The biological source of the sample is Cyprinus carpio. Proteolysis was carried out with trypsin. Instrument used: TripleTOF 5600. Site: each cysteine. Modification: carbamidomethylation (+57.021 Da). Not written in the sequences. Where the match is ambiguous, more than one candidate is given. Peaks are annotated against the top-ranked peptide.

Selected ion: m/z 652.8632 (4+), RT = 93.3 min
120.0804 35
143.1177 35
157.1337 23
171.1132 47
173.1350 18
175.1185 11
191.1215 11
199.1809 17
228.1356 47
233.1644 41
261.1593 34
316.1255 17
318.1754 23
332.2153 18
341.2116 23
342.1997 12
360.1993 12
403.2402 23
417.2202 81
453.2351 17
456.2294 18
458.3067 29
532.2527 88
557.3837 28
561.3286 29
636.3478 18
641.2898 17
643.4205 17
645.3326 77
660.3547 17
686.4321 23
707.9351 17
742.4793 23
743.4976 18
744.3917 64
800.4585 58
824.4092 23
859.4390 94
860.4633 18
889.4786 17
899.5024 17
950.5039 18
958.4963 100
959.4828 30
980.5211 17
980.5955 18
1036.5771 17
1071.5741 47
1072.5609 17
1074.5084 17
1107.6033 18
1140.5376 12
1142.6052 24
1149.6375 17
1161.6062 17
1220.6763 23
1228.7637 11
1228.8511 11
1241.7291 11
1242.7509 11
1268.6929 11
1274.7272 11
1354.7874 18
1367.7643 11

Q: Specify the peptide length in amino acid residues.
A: Residues: 24.

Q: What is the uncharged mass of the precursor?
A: (m/z − 1.00728) × 4 = 2607.424 Da.

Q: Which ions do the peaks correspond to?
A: 120.0804 (immonium F), 143.1177 (a2), 171.1132 (b2), 175.1185 (y1), 233.1644 (int(FI-CO)), 261.1593 (int(FI)), 318.1754 (b3), 417.2202 (y3), 532.2527 (y4), 645.3326 (y5), 744.3917 (y6), 859.4390 (y7), 958.4963 (y8), 980.5211 (y18 2+), 1071.5741 (y9), 1142.6052 (y10), 1354.7874 (y12), 1367.7643 (b13)

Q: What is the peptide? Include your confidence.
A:
* VAFIAFGPHEGKLVAIVDVIDQNR (confidence 99%)

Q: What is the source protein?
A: Large ribosomal subunit protein eL14 (LOC109110938, A0A8C2KZV6), residues 38 to 61.

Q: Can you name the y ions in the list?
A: y1, y3, y4, y5, y6, y7, y8, y9, y10, y12 and y18.

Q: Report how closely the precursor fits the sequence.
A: Theory gives m/z 652.8616; the error is then +2.4 ppm.